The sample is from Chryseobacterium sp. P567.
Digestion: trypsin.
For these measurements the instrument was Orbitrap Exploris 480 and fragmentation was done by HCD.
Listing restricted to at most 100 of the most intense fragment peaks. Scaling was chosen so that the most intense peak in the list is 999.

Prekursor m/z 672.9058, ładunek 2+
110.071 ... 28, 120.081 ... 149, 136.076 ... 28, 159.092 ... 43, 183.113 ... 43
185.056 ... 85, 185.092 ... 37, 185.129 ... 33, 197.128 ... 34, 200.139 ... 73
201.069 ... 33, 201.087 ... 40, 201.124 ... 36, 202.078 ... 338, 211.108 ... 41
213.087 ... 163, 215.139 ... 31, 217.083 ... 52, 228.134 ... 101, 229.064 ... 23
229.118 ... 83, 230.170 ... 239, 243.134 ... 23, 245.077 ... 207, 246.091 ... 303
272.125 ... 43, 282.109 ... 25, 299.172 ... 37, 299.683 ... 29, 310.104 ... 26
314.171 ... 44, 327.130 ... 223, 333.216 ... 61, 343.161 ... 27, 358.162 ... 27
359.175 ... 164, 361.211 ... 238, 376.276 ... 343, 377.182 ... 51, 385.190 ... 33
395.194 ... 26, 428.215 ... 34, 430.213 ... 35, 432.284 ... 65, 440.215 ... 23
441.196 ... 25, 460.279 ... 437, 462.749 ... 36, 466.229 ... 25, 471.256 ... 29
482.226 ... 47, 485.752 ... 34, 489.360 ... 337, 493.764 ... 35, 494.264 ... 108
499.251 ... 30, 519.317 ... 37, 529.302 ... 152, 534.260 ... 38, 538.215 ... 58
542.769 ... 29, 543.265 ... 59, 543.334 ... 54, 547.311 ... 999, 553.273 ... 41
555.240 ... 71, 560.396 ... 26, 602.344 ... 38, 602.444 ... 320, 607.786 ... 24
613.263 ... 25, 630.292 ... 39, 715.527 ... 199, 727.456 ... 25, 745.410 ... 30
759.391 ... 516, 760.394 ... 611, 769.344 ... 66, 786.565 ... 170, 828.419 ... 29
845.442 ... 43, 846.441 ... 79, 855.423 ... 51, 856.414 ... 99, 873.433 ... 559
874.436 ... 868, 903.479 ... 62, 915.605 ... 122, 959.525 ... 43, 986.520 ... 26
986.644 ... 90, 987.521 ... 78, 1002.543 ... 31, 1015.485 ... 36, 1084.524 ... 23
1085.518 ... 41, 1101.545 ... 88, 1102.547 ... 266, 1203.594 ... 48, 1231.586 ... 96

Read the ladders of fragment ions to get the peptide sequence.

The precursor at m/z 672.9058 with charge 2+ has a neutral mass of 1343.797 Da.

y-ion series, C-terminus onward, starting at 19.018 (water plus a proton):
y1 376.276: +357.258 = K(+229.16)
y2 489.360: +113.084 = L/I
y3 602.444: +113.084 = L/I
y4 715.527: +113.083 = L/I
y5 786.565: +71.038 = A
y6 915.605: +129.040 = E
y7 986.644: +71.039 = A
Subtract the last y ion from the whole peptide (MH+): 358.16 = residues left unassigned

With a proton (1.007) as the starting point, the b ladder from the N-terminus reads:
b2 246.091: +245.084 = possibly M + N (order not shown)
b3 359.175: +113.084 = L/I
b4 430.213: +71.038 = A
b6 630.292: +200.079 = possibly A + E (order not shown)

Reading, N- to C-terminus: [245.084]LAEALLLK(tmt) (unresolved stretches are given as masses). L is written for L/I.

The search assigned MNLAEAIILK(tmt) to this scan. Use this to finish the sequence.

MN weighs 245.083, for the gap of 245.084.
Total: 1343.805 Da calculated, 1343.797 Da from the precursor.

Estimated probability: 0.90
Fragment matches: b2-NH3+ = 229.064; cleaved tag = 230.170; b2+ = 246.091; b3+ = 359.175; y1+ = 376.276; b4+ = 430.213; y2+ = 489.360; y3+ = 602.444; b6-NH3+ = 613.263; b6+ = 630.292; y4+ = 715.527; y5+ = 786.565; y6+ = 915.605; y7+ = 986.644